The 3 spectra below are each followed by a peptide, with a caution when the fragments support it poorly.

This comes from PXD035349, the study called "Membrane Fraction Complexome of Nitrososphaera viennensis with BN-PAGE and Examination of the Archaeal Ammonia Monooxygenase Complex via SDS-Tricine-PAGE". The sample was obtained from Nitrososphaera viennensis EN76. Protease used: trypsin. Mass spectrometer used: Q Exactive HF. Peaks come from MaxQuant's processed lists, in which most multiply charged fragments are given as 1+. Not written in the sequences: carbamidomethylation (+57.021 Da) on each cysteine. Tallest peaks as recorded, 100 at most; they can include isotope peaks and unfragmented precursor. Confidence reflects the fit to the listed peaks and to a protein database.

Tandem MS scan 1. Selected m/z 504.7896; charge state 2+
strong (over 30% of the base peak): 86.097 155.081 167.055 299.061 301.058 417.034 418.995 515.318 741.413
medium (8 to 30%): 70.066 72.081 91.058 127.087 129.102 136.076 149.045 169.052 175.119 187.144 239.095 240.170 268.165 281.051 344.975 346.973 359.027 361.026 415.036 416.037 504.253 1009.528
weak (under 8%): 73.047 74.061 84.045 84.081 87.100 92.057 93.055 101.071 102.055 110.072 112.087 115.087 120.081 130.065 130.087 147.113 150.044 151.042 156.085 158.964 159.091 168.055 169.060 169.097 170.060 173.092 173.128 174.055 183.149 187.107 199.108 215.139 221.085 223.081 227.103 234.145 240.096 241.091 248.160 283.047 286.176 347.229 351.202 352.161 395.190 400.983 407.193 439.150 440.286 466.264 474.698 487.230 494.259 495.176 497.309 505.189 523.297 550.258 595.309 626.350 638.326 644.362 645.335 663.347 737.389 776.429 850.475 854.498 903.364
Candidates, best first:
1) GPLPEPAVTK: 99%
Formula: C46H77N11O14
Assigned peaks: P immonium 70.066 | V immonium 72.081 | T immonium 74.061 | E-H2O immonium 84.045 | K-NH3 immonium 84.081 | L/I immonium 86.097 | L/I immonium isotope 87.100 | E immonium 102.055 | a2+ 127.087 | y1-H2O+ 129.102 | y1-NH3+ 130.087 | y1+ 147.113 | b2+ 155.081 | b2+ isotope 156.085 | a3+ 240.170 | y2+ 248.160 | b3+ 268.165 | y3+ 347.229 | int. PEPA 395.190 | a5+ 466.264 | b5+ 494.259 | y5-H2O+ 497.309 | y5+ 515.318 | int. PEPAVT 595.309 | y6-H2O+ 626.350 | y6+ 644.362 | y7+ 741.413 | y8+ 854.498

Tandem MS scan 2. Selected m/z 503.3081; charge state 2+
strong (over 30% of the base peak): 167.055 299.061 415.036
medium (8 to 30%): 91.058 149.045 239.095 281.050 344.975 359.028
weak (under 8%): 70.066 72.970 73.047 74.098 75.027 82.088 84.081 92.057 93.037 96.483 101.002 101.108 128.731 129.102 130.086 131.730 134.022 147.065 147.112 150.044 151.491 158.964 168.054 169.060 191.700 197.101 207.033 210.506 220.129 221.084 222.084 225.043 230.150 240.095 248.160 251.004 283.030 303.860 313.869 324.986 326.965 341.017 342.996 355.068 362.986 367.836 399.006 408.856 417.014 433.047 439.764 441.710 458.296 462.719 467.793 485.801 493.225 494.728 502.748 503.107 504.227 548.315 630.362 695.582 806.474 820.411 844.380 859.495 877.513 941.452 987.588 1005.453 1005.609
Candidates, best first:
1) KAGYKPITK: 60%
2) something unlisted: 40%
Assigned peaks: P immonium 70.066 | K-NH3 immonium 84.081 | a1+ 101.108 | y1-H2O+ 129.102 | y1-NH3+ 130.086 | y1+ 147.112 | y2-H2O+ 230.150 | y2+ 248.160 | y4+ 458.296 | b5+ 548.315 | y7+ 806.474 | b8+ 859.495 | y8+ 877.513 | prec+ 1005.609

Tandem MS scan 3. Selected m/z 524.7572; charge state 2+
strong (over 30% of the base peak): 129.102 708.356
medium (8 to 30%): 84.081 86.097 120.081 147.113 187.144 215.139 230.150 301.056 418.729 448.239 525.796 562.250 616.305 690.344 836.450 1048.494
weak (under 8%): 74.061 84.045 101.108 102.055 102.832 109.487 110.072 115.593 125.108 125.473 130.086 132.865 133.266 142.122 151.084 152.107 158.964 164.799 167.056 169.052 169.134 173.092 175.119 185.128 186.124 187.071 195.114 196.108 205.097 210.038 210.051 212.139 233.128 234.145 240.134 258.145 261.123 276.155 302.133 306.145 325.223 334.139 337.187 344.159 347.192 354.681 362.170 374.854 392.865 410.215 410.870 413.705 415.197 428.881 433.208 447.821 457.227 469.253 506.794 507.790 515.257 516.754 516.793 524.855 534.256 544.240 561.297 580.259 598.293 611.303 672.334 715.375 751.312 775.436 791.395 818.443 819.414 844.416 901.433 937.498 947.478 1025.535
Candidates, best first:
1) FGEVTGSHSK: 90%
Formula: C45H69N13O16
Assigned peaks: T immonium 74.061 | E-H2O immonium 84.045 | K-NH3 immonium 84.081 | K immonium 101.108 | E immonium 102.055 | H immonium 110.072 | F immonium 120.081 | y1-H2O+ 129.102 | y1-NH3+ 130.086 | y1+ 147.113 | b2+ 205.097 | y2+ 234.145 | a3+ 306.145 | b3+ 334.139 | y8-H2O++ 413.705 | b4-H2O+ 415.197 | b4+ 433.208 | y5+ 515.257 | b5+ 534.256 | y6-H2O+ 598.293 | y6+ 616.305 | y7+ 715.375 | y8+ 844.416 | y9+ 901.433